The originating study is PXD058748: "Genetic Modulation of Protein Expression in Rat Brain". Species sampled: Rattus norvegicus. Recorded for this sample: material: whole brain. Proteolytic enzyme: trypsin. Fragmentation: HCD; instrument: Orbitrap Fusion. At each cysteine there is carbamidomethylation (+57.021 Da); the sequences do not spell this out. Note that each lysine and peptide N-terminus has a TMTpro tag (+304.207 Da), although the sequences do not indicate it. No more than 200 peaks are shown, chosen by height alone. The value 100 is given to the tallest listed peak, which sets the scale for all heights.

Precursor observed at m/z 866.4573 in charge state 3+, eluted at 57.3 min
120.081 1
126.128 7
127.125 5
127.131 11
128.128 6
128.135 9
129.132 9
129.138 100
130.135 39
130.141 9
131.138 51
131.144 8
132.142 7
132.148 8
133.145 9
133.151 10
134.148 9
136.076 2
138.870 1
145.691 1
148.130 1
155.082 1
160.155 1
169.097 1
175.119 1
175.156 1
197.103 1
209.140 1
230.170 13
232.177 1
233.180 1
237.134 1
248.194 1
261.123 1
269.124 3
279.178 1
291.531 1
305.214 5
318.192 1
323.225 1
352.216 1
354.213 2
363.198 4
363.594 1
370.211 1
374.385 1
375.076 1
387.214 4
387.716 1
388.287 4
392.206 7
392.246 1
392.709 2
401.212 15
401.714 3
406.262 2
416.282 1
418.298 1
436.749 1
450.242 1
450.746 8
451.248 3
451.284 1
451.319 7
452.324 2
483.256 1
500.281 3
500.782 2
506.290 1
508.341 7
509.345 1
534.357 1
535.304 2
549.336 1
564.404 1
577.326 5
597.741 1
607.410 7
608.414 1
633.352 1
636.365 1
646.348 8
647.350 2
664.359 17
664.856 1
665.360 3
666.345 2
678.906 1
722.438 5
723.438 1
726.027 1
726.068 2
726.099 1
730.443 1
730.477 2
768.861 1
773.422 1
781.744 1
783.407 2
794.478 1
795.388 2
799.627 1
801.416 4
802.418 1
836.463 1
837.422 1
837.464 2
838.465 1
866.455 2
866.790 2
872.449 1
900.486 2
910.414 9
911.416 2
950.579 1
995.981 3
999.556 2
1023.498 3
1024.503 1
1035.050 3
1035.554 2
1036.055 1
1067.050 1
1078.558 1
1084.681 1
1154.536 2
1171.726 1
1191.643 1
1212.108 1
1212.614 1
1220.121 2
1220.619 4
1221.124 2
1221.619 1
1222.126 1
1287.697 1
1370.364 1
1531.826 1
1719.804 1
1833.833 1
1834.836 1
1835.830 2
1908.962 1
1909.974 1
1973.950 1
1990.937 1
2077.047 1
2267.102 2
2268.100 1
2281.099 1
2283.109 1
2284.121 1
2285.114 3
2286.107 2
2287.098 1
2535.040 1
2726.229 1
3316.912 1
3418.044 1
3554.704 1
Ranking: {"TEMEDLMSSKDDVGK": "almost certain, 99%"}
PTMs: only the fixed ones; Chemical formula: C91[13C]21H188N20[15N]6O38S2; Calculated mass: 2596.3546 Da; Bond coverage: 13 of 14; Source protein: Myosin-9 (Myh9, Q62812); Location: 1505-1519; Measured neutral mass: 2596.350 Da; Order not shown by the fragments: S9-K10
Peak identities:
126.128 → reporter ion
127.125 → reporter ion
127.131 → reporter ion
128.128 → reporter ion
128.135 → reporter ion
129.132 → reporter ion
129.138 → reporter ion
130.135 → reporter ion
130.141 → reporter ion
131.138 → reporter ion
131.144 → reporter ion
132.142 → reporter ion
132.148 → reporter ion
133.145 → reporter ion
133.151 → reporter ion
134.148 → reporter ion
305.214 → tag ion
406.262 → b1
451.319 → y1
452.324 → y1 M+1
508.341 → y2
509.345 → y2 M+1
535.304 → b2
607.410 → y3
608.414 → y3 M+1
666.345 → b3
678.906 → y7++
722.438 → y4
723.438 → y4 M+1
795.388 → b4
837.464 → y5
838.465 → y5 M+1
866.455 → precursor+++
866.790 → precursor+++ M+1
872.449 → b10-NH3++
910.414 → b5
911.416 → b5 M+1
995.981 → b12++
1023.498 → b6
1024.503 → b6 M+1
1154.536 → b7